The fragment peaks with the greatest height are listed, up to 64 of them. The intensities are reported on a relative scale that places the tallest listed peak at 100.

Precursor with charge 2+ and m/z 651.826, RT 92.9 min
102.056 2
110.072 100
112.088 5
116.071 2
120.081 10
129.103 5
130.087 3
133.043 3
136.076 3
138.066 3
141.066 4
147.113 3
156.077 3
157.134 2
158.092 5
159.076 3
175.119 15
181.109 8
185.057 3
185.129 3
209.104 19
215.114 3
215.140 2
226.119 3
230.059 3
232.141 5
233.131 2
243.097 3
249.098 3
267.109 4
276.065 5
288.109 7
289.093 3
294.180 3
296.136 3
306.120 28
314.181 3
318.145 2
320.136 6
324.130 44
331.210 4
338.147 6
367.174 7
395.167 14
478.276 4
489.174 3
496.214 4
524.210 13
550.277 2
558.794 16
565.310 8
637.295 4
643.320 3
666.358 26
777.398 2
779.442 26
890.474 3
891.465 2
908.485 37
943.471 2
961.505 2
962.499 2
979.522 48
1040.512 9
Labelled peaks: 102.06 -> imm(E) | 110.07 -> imm(H) | 112.09 -> imm(R-NH3) | 120.08 -> imm(F) | 158.09 -> y1-NH3 | 159.08 -> a2 | 175.12 -> y1 | 181.11 -> int HA-CO | 209.10 -> int HA | 215.11 -> y2-NH3 | 215.14 -> int IT | 232.14 -> y2 | 249.10 -> int EH-H2O | 267.11 -> int EH | 296.14 -> a3 | 306.12 -> b3-H2O | 314.18 -> y3-NH3 | 320.14 -> int EHA-H2O | 324.13 -> b3 | 331.21 -> y3 | 338.15 -> int EHA | 367.17 -> a4 | 395.17 -> b4 | 478.28 -> y4 | 496.21 -> a5 | 524.21 -> b5 | 550.28 -> y10-NH3²⁺ | 558.79 -> y10²⁺ | 565.31 -> y5 | 637.30 -> b6 | 666.36 -> y6 | 779.44 -> y7 | 890.47 -> y8-H2O | 891.47 -> y8-NH3 | 908.49 -> y8 | 961.51 -> y9-H2O | 962.50 -> y9-NH3 | 979.52 -> y9
Possible identities:
1) GEHAEITSFVGR, probability 99%
PTMs: none; Molecular formula: C56H87N17O19; Calculated monoisotopic mass: 1301.6364 Da; Backbone bonds with an ion: 10 of 11; Protein: NADH-quinone oxidoreductase (nuoG, A0ABR4RKZ8); Residues: 172-183; Species: Bordetella bronchiseptica; Residues the ladder does not order: G1-E2

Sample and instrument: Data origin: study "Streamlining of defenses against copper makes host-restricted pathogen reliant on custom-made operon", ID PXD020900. The biological material was derived from Bordetella bronchiseptica. Sample conditions: material: cells; medium: Stainer-Scholte medium. Digested with trypsin. Acquisition was done on Q Exactive.